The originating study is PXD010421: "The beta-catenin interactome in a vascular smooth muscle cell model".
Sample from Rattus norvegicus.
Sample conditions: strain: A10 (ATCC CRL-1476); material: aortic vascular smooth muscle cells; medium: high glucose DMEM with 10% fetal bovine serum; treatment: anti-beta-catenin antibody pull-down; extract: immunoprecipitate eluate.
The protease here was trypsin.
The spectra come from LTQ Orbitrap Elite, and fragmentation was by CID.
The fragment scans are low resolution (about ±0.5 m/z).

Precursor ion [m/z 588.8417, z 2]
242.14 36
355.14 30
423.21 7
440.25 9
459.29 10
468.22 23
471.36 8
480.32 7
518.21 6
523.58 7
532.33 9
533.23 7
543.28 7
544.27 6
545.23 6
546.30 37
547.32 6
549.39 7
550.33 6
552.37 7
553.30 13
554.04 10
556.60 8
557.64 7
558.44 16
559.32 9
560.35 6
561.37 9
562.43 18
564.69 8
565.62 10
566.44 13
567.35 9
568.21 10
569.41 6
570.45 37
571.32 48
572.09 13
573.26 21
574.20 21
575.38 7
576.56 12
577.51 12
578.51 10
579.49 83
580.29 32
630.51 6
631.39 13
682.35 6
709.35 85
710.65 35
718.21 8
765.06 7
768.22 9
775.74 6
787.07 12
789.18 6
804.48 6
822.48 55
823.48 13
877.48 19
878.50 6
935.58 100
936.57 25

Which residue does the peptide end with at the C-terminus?
R, that is, arginine.

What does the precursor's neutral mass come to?
Neutral mass: 1175.669 Da; formula: (m/z − 1.00728) × 2.

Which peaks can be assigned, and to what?
242.14 b2, 355.14 b3 or y6²⁺, 440.25 a4, 459.29 y4, 468.22 b4 or y8²⁺, 532.33 y9²⁺, 546.30 y5, 547.32 y5 M+1, 579.49 parent-H2O²⁺, 631.39 b5, 709.35 y6, 822.48 y7, 823.48 y7 M+1, 935.58 y8, 936.57 y8 M+1

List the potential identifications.
LQLLYSNGIR
Certainty: near certain, 99%

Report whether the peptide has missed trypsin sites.
No missed cleavages.